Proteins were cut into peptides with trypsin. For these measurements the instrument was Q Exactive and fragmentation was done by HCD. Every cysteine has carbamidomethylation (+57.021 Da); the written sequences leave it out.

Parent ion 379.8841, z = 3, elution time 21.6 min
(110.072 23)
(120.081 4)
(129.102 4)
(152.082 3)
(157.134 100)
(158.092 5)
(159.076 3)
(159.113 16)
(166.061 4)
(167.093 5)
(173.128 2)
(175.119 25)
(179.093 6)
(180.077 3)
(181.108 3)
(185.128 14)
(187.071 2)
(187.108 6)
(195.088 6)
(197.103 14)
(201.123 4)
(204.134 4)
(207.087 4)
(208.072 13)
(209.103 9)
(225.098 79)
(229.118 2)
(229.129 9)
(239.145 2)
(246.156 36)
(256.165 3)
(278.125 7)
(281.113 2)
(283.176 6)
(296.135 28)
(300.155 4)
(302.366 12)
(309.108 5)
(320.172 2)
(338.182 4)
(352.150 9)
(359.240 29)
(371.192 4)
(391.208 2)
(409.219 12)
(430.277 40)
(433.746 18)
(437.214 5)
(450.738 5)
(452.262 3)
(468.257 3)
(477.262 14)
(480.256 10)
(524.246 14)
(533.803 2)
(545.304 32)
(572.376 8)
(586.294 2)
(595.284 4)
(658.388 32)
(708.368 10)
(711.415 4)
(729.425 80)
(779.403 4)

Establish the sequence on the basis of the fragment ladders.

The neutral mass of the precursor (m/z 379.8841, 3+) is 1136.630 Da.

y series, reading in from the C-terminus, initial value water plus a proton (19.018):
y1 175.119: +156.101 = R
y2 246.156: +71.037 = A
y3 359.240: +113.084 = L/I
y4 430.277: +71.037 = A
y5 545.304: +115.027 = D
y6 658.388: +113.084 = L/I
y7 729.425: +71.037 = A
What is left from the last y ion to MH+: 408.21 = a gap, left open

b ions read from the N-terminal end; the starting point is a proton (1.007):
b2 185.128: +184.121 = a gap consistent with A + L/I
b4 409.219: +224.091 = a gap consistent with H + S
b5 480.256: +71.037 = A
b7 708.368: +228.112 = a gap consistent with D + L/I, or E + V, or M + P
b8 779.403: +71.035 = A
MH+ - H2O - last b ion: 340.22 = a gap, left open

Result: {184.121}{224.091}ALDALAR, incomplete where a mass is shown. Any L could be I.

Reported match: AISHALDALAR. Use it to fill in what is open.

AI weighs 184.121, for the gap of 184.121.
SH weighs 224.091, for the gap of 224.091.
Total: 1136.630 Da calculated, 1136.630 Da from the precursor.

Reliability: very strong, 99%
What each peak is:
157.134  a2
729.425  y7
225.098  internal-SH
430.277  y4
246.156  y2
658.388  y6
545.304  y5
359.240  y3
296.135  internal-SHA
175.119  y1
110.072  imm(H)
433.746  y8^2
477.262  y9^2
197.103  internal-SH-28
185.128  b2
409.219  b4
480.256  b5
708.368  b7
209.103  internal-HA
229.129  y2-17
278.125  internal-SHA-18
158.092  y1-17
437.214  internal-HALD
711.415  y7-18
300.155  internal-ALD
779.403  b8
338.182  internal-ISH
207.087  internal-SH-18
371.192  internal-ALDA
201.123  internal-IS
256.165  internal-ALA
159.076  internal-DA-28
452.262  a5
468.257  y9-18^2
181.108  internal-HA-28
187.071  internal-DA
391.208  b4-18
533.803  y10^2
320.172  internal-ISH-18
229.118  internal-LD
173.128  internal-IS-28